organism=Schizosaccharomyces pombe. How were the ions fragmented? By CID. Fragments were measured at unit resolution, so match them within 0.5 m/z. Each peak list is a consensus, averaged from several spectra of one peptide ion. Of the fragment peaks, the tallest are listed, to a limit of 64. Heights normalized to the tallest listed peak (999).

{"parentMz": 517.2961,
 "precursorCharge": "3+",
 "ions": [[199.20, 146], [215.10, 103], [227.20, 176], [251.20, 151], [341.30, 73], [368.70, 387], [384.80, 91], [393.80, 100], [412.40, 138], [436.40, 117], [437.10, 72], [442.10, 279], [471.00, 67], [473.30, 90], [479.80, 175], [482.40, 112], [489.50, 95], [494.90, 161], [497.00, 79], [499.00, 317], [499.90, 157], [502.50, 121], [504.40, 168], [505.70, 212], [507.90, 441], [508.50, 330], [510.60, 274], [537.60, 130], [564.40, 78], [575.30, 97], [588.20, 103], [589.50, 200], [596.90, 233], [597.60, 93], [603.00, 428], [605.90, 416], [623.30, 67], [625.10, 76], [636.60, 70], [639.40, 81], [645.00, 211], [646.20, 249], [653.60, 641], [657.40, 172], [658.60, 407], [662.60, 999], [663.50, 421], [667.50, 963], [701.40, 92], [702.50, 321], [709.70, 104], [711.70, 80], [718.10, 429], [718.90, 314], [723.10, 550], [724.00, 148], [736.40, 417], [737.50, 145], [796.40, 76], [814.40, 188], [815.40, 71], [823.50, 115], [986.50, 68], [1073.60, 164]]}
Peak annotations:
- y5, 639.40
- y6 +P, 736.40
- y6++, 368.70
- y7 +S, 823.50
- y7++, 412.40
- y8 +Y, 986.50
- y9 +S, 1073.60
- y9++, 537.60
- y10++ +H, 605.90
- y11++ +L, 662.60
- y11+++, 442.10
- y12+++ +L, 479.80
- b2 +LL, 227.20
- b5 +LHS, 564.40
- b7 +YS, 814.40
- b10++ +PEH, 589.50
- b11++ +L, 646.20
- b12++ +L, 702.50
- b7-H2O, 796.40
- a2, 199.20
- y6 isotope, 737.50
- b7 isotope, 815.40
Candidates:
1. LLLHSYSPEHLLK [99%]
Modifications: none; Elemental formula: C73H116N18O19; Calculated mass: 1548.8664 Da; Share of listed intensity explained: 36%; Protein: Probable U3 small nucleolar RNA-associated protein 13 (utp13, Q9USN3); Organism: Schizosaccharomyces pombe; Residues the ladder does not order: E9-H10